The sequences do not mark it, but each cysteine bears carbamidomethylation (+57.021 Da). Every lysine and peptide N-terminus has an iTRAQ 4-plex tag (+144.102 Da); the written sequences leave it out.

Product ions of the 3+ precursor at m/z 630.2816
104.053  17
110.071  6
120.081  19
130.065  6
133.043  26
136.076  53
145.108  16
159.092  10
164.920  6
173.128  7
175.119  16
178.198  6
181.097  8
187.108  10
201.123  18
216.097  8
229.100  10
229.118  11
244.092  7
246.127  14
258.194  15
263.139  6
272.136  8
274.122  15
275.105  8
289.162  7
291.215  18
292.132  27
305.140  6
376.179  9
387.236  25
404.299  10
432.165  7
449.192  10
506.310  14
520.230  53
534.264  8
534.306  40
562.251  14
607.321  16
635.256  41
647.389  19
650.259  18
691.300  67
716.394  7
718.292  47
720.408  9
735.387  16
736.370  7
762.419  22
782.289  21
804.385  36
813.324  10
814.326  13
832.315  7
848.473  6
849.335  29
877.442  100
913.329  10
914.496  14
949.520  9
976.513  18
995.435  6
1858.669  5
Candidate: IEFLDDVMM[+15.9949]DACNR, probability 95%
Modifications: oxidation on M9
Elemental formula: C75[13C]3H125N20[15N]O27S3
Precursor error: -3.0 ppm
Share of listed intensity explained: 54%
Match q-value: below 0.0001
Protein match: Probable D-lactate dehydrogenase, mitochondrial (Ldhd, Q7TNG8)
Organism: Mus musculus
Measured neutral mass: 1887.823 Da
Residues the ladder does not order: none
Annotated peaks: imm(M) = 104.053; imm(F) = 120.081; imm(C(cam)) = 133.043; whole tag = 145.108; y1 = 175.119; internal-LD-CO = 201.123; internal-LD = 229.118; b1 = 258.194; y2-NH3 = 272.136; y2 = 289.162; b2 = 387.236; y3-NH3 = 432.165; y3 = 449.192; a3 = 506.310; y4 = 520.230; b3 = 534.306; y5 = 635.256; b4 = 647.389; y6-CH4SO = 718.292; b5 = 762.419; y6 = 782.289; y7-CH4SO = 849.335; b6 = 877.442; y7 = 913.329; b7 = 976.513

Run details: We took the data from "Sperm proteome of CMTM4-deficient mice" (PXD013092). The biological source of the sample is Mus musculus. Recorded for this sample: material: sperm; itraq mix: Cmtm4 knockout and wild type. Digestion: trypsin. The data come from Q Exactive.